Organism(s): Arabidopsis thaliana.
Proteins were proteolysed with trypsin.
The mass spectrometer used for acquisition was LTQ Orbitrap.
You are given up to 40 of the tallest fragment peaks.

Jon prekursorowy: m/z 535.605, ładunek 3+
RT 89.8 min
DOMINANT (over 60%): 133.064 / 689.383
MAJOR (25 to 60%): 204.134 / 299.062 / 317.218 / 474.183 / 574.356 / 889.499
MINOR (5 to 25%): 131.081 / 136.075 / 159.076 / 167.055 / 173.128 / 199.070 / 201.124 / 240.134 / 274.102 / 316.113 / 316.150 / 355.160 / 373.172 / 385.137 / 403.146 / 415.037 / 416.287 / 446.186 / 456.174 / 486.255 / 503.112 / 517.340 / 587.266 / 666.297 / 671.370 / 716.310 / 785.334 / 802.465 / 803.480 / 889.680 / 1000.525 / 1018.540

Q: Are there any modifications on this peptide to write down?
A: Yes. To report: deamidation on N10.

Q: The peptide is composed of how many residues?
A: A total of 16 residues.

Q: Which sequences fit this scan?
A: SAEDAIESLN[+0.9840]GTVIGK (prob. 99%)

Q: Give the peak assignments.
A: 131.081 -> a2; 159.076 -> b2; 173.128 -> int SL-CO; 201.124 -> int SL; 204.134 -> y2; 274.102 -> int N[+0.9840]GT; 316.113 -> int AED; 316.150 -> int SLN[+0.9840]; 317.218 -> y3; 373.172 -> int SLN[+0.9840]G; 385.137 -> b4-H2O; 403.146 -> b4; 416.287 -> y4; 446.186 -> a5; 456.174 -> b5-H2O; 474.183 -> b5; 574.356 -> y6; 587.266 -> b6; 671.370 -> y7-H2O; 689.383 -> y7; 716.310 -> b7; 785.334 -> b8-H2O; 802.465 -> y8; 889.499 -> y9; 1000.525 -> y10-H2O; 1018.540 -> y10

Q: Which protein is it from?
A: Polyadenylate-binding protein RBP47B (RBP47B, Q0WW84), residues 368 to 383; number of other genes with the same peptide: 1.

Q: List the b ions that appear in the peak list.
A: b2, b4, b5, b6 and b7.

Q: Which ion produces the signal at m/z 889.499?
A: m/z 889.499: y9, the last 9 residues (SLNGTVIGK), charge 1+.

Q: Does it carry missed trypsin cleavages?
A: No.